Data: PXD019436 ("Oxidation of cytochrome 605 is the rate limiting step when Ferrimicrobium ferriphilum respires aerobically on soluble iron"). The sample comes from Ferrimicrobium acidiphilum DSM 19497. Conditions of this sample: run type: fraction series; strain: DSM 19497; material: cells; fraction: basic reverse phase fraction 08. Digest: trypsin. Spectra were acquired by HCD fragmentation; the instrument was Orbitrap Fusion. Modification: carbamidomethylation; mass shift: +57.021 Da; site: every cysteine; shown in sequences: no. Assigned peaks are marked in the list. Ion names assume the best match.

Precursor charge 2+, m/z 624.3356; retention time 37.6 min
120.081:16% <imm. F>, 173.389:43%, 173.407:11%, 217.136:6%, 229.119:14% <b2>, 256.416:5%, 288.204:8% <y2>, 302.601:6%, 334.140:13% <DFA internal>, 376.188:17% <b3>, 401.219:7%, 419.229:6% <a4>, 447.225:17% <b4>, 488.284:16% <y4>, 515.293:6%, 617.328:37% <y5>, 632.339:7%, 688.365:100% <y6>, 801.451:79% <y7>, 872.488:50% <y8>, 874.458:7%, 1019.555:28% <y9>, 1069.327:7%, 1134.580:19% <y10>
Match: LDFALAEAELR 99%
Formula: C56H90N14O18
Cleavages seen: 8 of 10
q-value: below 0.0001
Protein's organism: Ferrimicrobium acidiphilum
Neutral mass: 1246.657 Da
Order not shown by the fragments: A8-E9, L10-R11